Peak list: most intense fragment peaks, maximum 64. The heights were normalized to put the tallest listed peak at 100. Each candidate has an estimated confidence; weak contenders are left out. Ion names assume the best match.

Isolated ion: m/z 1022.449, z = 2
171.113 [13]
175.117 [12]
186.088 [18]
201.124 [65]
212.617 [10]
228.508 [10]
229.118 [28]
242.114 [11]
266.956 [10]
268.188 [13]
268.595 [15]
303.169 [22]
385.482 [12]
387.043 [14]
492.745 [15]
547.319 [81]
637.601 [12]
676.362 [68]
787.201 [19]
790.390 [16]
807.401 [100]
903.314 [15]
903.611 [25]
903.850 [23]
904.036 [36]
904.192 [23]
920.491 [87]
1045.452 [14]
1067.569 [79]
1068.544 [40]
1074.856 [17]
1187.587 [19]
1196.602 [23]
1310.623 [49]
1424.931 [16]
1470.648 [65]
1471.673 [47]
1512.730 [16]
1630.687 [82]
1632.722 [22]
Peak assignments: 175.117 = y_1, 547.319 = y_5, 676.362 = y_6, 807.401 = y_7, 920.491 = y_8, 1067.569 = y_9, 1196.602 = y_10, 1310.623 = y_11, 1470.648 = y_12, 1630.687 = y_13, 229.118 = b_2, 790.390 = y_7-17, 201.124 = a_2, 171.113 = int IG, 186.088 = int GQ
Likeliest peptide: DIGQC[Carbamidomethyl]C[Carbamidomethyl]NEFIMEGTLTR (confidence 99%)
Calculated monoisotopic mass: 2042.8860 Da | Protein's organism: Homo sapiens | Measured neutral mass: 2042.883 Da

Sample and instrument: Species sampled: Homo sapiens. Conditions of this sample: material: cells; extract: EGFR immunoprecipitate; method: AP-MS, Q Exactive. Proteins were cut into peptides with trypsin. The peptide ions were fragmented by HCD.